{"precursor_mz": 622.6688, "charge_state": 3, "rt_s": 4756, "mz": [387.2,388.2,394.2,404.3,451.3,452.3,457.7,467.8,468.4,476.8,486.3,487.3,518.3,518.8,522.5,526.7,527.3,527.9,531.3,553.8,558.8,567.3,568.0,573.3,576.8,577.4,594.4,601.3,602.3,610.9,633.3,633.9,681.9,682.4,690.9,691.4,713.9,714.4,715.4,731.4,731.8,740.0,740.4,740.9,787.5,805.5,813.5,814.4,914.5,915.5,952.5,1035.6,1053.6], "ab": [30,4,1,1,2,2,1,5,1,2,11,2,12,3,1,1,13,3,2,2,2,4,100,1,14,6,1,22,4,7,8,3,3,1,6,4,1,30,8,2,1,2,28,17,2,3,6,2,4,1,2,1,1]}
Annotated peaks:
y3	387.2
y3+i	388.2
b7-H2O^2	467.8
b7^2	476.8
y4	486.3
y4+i	487.3
a3 or b8-H2O^2	518.3
b8^2	527.3
b9-H2O^2	568.0
b9^2	576.8
y5	601.3
y5+i	602.3
b11-H2O^2	681.9
b11^2	690.9
y6	714.4
y6+i	715.4
b12^2	740.4
b6-H2O	787.5
b6	805.5
y7	813.5
y7+i	814.4
y8	914.5
y8+i	915.5
b7	952.5
b8	1053.6
What it could be:
#1 [TMTpro]-VAADGSFTVLDVPDR - 99%
PTMs: a TMTpro tag on the N-terminus | Molecular formula: C76[13C]7H133N19[15N]2O27 | Monoisotopic mass: 1864.9855 Da | Intensity explained: 80% | Taxon: Streptomyces formicae | Precursor neutral mass: 1864.985 Da

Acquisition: The sample material stems from Streptomyces formicae. The sample: material: whole-cell biomass; medium: SFM agar; time: 5 days growth. Enzyme used for proteolysis: trypsin. Fragmentation by CID; spectra measured on Orbitrap Eclipse. Expect fragment mass errors of up to 0.5 m/z.